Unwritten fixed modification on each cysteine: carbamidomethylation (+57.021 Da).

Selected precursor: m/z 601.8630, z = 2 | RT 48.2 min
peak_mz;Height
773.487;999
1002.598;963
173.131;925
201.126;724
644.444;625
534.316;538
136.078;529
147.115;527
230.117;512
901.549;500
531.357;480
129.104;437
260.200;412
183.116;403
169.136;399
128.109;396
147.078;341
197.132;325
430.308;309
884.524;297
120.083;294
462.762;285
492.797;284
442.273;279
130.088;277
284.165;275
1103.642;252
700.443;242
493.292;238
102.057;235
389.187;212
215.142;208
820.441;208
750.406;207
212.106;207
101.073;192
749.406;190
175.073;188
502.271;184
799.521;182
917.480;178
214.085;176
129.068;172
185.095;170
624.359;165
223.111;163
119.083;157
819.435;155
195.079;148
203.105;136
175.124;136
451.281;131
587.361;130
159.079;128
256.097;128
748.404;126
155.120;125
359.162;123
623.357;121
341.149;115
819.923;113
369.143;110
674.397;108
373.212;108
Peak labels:
imm Q 101.073
imm E 102.057
y1-H2O 129.104
y1-NH3 130.088
y1 147.115
TG internal 159.079
a2 173.131
b2-H2O 183.116
TT-H2O internal 185.095
LT-H2O internal 197.132
b2 201.126
TT internal 203.105
TQ-H2O internal 212.106
LT internal 215.142
TQ internal 230.117
y2 260.200
b3-H2O 284.165
TQE-H2O internal 341.149
TQE internal 359.162
y4 430.308
y8-H2O++ 442.273
y8++ 451.281
y9-H2O++ 492.797
y9-NH3++ 493.292
y5 531.357
y6 644.444
y7 773.487
y8-NH3 884.524
y8 901.549
y9 1002.598
y10 1103.642
Peptide matches:
* VTTQELTGIIK - 99%
Calculated mass: 1201.6918 Da
Matched intensity: 63%
Backbone bonds with an ion: 9 of 10
Protein: YibE/F-like family protein (CKN69_01715, A0A7Z8G587)
Organism: Carnobacterium divergens
Order not fixed by the main ion series: G8-I9

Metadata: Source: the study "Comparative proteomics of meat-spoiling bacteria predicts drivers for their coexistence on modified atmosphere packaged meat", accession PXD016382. Recorded for this sample: material: bacterial cells; medium: meat simulation medium; time: exponential growth phase. Proteins were digested with trypsin. Spectra from Q Exactive HF-X, fragmentation method HCD.